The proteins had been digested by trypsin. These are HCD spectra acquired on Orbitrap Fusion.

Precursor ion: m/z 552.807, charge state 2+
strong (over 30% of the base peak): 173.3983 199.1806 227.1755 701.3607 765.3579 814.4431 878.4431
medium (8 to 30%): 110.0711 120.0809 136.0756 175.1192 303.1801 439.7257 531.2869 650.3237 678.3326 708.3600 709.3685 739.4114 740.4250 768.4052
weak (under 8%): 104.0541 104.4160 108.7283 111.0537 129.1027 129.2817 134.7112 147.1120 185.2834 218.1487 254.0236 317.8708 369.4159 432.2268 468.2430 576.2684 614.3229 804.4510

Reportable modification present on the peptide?
Yes, it bears oxidation on M5.

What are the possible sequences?
LLISM(ox)VEAGR
Conf.: confident, 99%
Close rivals: none in contention

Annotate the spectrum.
104.0541: Imm-M | 175.1192: y1+ | 199.1806: a2+ | 227.1755: b2+ | 303.1801: y3+ | 432.2268: y4+ | 439.7257: y8++ | 531.2869: y5+ | 678.3326: y6+ | 701.3607: y7-CH4SO+ | 765.3579: y7+ | 814.4431: y8-CH4SO+ | 878.4431: y8+

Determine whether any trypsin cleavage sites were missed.
None present.